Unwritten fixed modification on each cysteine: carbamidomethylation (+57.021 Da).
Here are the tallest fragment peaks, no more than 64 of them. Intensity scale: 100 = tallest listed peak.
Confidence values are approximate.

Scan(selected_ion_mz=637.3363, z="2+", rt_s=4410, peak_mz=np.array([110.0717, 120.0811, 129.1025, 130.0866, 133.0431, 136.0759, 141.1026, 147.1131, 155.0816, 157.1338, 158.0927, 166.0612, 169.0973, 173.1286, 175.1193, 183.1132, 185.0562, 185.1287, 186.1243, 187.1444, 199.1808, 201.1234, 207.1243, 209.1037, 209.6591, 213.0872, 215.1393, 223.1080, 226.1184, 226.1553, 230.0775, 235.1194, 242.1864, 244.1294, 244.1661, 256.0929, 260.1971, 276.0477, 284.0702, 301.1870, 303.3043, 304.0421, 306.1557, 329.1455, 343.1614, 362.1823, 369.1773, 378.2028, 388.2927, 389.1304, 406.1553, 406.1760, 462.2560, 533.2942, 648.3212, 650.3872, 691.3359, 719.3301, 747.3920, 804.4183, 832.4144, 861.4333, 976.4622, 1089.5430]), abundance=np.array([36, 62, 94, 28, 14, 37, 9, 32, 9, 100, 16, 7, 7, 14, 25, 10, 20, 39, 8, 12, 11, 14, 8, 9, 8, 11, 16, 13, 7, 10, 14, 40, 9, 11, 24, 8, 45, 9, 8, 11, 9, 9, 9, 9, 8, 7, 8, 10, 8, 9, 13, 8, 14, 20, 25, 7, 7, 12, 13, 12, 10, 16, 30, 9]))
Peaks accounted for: 147.1131 y1, 260.1971 y2, 462.2560 y4, 533.2942 y5, 648.3212 y6, 747.3920 y7, 861.4333 y8, 976.4622 y9, 1089.5430 y10, 185.1287 b2, 129.1025 y1-H2O, 130.0866 y1-NH3, 242.1864 y2-H2O, 157.1338 a2, 329.1455 int DNV, 343.1614 int LDN, 389.1304 int DASD
Rank 1: ALLDNVDASDLK (0.99)
PTMs: none
Intensity explained: 44%
Bonds covered: 9 of 11
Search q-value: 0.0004
Measured neutral mass: 1272.658 Da

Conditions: The origin of the sample is Mus musculus. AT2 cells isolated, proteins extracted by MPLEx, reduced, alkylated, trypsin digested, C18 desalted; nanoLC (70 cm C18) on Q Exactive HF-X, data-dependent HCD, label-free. Conditions of this sample: strain: C57BL/6J; material: isolated lung alveolar type 2 cells; genotype: wild type (WT/CreERT). The digest was prepared with trypsin. The peptide ions were fragmented by HCD.